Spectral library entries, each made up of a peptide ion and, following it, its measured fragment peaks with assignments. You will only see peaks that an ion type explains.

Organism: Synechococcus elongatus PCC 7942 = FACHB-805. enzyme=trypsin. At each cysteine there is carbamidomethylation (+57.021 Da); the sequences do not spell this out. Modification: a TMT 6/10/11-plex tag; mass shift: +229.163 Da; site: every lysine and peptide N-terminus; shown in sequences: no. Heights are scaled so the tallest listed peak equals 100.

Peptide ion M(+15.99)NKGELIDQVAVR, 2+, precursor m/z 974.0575
112.087 (1) "imm(R-NH3)"
175.119 (10) "y1"
230.171 (8) "tag ion"
274.188 (2) "y2"
345.224 (2) "y3"
555.324 (1) "y5-NH3"
572.352 (20) "y5"
688.386 (3) "b8++"
752.416 (2) "b9++"
784.509 (2) "b3-CH4SO"
785.961 (2) "y12++"
801.948 (1) "b10++"
841.532 (1) "b4-CH4SO"
913.547 (3) "y8"
942.060 (100) "p-CH4SO++"
970.570 (2) "b5-CH4SO"
1099.611 (3) "y10"
1196.739 (1) "b7-CH4SO"
1311.769 (10) "b8-CH4SO"
1375.771 (1) "b8"
1439.824 (1) "b9-CH4SO"
1456.871 (2) "y11"
1538.889 (1) "b10-CH4SO"
1570.907 (1) "y12"
1609.930 (2) "b11-CH4SO"
ID confidence: 99%

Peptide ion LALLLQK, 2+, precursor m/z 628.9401
230.170 (100) "tag ion"
315.260 (10) "a1"
343.254 (20) "b1"
376.276 (21) "y1"
386.297 (5) "a2"
414.291 (31) "b2"
487.309 (4) "y2-NH3"
504.334 (13) "y2"
527.376 (24) "b3"
617.419 (15) "y3"
640.459 (18) "b4"
730.502 (9) "y4"
753.543 (7) "b5"
843.589 (7) "y5"
914.622 (9) "y6"
ID confidence: 99%